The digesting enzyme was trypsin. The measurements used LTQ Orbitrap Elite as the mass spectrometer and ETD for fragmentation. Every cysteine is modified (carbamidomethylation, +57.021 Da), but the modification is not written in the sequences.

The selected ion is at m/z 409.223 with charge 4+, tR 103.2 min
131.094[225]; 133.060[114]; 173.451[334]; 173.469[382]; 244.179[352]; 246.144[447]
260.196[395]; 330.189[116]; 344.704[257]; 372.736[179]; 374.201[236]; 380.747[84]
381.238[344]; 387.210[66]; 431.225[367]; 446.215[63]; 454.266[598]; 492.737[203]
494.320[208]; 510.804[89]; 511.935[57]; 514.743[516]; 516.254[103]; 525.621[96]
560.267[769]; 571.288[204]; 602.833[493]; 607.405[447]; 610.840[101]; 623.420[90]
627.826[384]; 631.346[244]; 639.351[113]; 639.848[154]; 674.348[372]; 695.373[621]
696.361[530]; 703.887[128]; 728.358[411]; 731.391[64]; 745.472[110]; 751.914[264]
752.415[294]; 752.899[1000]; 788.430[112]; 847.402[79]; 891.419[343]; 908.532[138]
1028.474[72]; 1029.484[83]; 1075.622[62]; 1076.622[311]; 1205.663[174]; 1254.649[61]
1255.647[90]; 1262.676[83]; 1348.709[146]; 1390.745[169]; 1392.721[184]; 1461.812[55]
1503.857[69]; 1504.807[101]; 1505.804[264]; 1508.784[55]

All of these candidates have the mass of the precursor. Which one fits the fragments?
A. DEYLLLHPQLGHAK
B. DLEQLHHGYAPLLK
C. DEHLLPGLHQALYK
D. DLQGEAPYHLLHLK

The answer is D. The matched c and z ions number 5 for A, 9 for B, 5 for C and 27 for D.

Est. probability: 99%
Fragment matches: 131.094 is z1; 133.060 is c1; 244.179 is z2; 246.144 is c2; 260.196 is y2; 372.736 is z6 2+; 374.201 is c3; 381.238 is z3; 431.225 is c4; 454.266 is z7 2+; 494.320 is z4; 514.743 is c9 2+; 560.267 is c5; 571.288 is c10 2+; 602.833 is z10 2+; 607.405 is z5; 623.420 is y5; 627.826 is c11 2+; 631.346 is z11 2+; 695.373 is z12 2+; 696.361 is c12 2+; 728.358 is c7; 745.472 is z6+H; 751.914 is z13 2+; 752.415 is z13 2+ iso1; 752.899 is c13 2+; 891.419 is c8; 908.532 is z7+H; 1028.474 is c9; 1029.484 is c9 iso1; 1075.622 is z9; 1076.622 is z9+H; 1205.663 is z10+H; 1254.649 is c11; 1255.647 is c11 iso1; 1390.745 is z12+H; 1504.807 is c13